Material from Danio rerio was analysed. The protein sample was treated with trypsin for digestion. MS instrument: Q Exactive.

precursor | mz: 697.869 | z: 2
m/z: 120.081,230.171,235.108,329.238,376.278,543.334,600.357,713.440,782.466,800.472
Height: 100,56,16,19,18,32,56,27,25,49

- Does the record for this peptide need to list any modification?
  Yes, it carries a TMT 6/10/11-plex tag on the N-terminus.

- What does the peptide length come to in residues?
  Number of residues: 11.

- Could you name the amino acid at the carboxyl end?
  Serine (S).

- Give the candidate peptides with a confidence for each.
  [TMT6plex]-VVDGLSINDFS [99%]

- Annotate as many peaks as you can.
  immonium F 120.081, tag ion 230.171, y2-H2O 235.108, b1 329.238, b3 543.334, b4 600.357, b5 713.440, b6-H2O 782.466, b6 800.472

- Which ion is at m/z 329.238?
  For m/z 329.238, the assignment is b1: the first residue (V), charge 1+.

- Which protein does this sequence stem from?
  Malate dehydrogenase (mdh1aa, A0A8M1P861), residues 299 to 309.

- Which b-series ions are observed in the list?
  b1, b3, b4, b5 and b6.

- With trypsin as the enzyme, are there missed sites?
  No.